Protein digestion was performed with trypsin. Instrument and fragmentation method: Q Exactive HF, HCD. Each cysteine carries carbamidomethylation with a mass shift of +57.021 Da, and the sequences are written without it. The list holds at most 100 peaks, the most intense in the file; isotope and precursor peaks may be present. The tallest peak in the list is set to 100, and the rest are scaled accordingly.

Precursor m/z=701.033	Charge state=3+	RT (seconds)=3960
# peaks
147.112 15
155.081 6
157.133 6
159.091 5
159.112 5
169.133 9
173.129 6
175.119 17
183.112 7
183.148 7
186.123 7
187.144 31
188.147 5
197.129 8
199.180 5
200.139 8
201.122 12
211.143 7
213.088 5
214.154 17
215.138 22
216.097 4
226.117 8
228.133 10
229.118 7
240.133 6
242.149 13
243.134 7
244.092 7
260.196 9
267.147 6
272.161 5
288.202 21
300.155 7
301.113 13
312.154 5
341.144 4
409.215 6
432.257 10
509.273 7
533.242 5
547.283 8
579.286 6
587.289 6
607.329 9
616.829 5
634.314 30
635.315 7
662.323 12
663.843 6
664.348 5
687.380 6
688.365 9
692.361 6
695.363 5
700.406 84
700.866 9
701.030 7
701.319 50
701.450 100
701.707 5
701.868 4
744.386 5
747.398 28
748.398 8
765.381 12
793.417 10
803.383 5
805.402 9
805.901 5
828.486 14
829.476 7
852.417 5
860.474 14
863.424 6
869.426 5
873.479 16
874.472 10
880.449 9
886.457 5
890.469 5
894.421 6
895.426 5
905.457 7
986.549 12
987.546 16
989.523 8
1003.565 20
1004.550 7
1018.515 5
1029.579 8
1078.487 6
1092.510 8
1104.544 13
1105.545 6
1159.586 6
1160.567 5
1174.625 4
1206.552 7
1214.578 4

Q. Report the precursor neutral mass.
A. A neutral mass of 2100.077 Da follows from (m/z − 1.00728) × 3.

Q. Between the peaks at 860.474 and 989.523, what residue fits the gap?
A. The observed gap, 129.049, agrees with the residue mass of glutamate (E), 129.043.

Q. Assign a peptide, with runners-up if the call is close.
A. KYSIFTEKDEILSDVASR [99%]

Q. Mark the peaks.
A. 175.119 y1 | 432.257 y4 | 547.283 y5 | 616.829 y11^2 | 634.314 y6 | 635.315 y6 isotope | 695.363 parent-NH3^3 | 701.030 parent^3 | 747.398 y7 | 748.398 y7 isotope | 805.402 y14^2 | 805.901 y14^2 isotope | 852.417 b7-NH3 | 860.474 y8 | 869.426 b7 | 905.457 y16^2 | 989.523 y9 | 1104.544 y10 | 1105.545 y10 isotope